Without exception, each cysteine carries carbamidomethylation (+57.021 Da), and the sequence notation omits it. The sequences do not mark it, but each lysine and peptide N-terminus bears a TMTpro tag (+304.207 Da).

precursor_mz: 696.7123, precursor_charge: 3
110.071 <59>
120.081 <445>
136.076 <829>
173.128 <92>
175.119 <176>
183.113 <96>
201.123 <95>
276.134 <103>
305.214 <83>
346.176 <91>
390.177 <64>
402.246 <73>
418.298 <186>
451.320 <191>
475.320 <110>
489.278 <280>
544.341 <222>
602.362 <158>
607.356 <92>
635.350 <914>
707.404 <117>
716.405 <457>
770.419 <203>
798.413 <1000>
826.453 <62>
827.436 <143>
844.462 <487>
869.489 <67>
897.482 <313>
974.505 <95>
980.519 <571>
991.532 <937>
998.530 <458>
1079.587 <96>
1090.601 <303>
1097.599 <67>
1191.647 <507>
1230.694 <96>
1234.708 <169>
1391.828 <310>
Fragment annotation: y1 at 175.12, y3 at 402.25, y4 at 489.28, y5 at 602.36, y6 at 716.41, y7 at 844.46, y8 at 991.53, y9 at 1090.60, y10 at 1191.65, b1 at 418.30, b2 at 475.32, b3 at 635.35, b4 at 798.41, b5 at 897.48, b6 at 998.53, b7 at 1097.60, y7-H2O at 826.45, y7-NH3 at 827.44, y8-NH3 at 974.51, b6-H2O at 980.52, b7-H2O at 1079.59, a3 at 607.36, a4 at 770.42, a5 at 869.49, internal VT-CO at 173.13, internal VT-H2O at 183.11, internal VT at 201.12, internal FQ at 276.13, internal FQN at 390.18, imm F at 120.08, imm Y at 136.08, whole tag at 305.21
ID: IGCYVTVFQNISNLR - confident
Modifications: only the fixed ones
Molecular formula: C87[13C]7H151N23[15N]2O26S
Theoretical neutral mass: 2087.1158 Da
Mass error: -0.4 ppm
Order not fixed by the main ion series: N13-L14

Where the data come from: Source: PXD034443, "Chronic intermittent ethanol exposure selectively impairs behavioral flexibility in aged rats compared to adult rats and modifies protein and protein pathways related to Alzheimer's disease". Sample from Rattus norvegicus. The sample: material: hippocampus; time: young adult (8 weeks old at start); tmt mix: ethanol gavage and water gavage rats; fraction: 24. The proteins had been digested by trypsin. Data acquired on Q Exactive HF.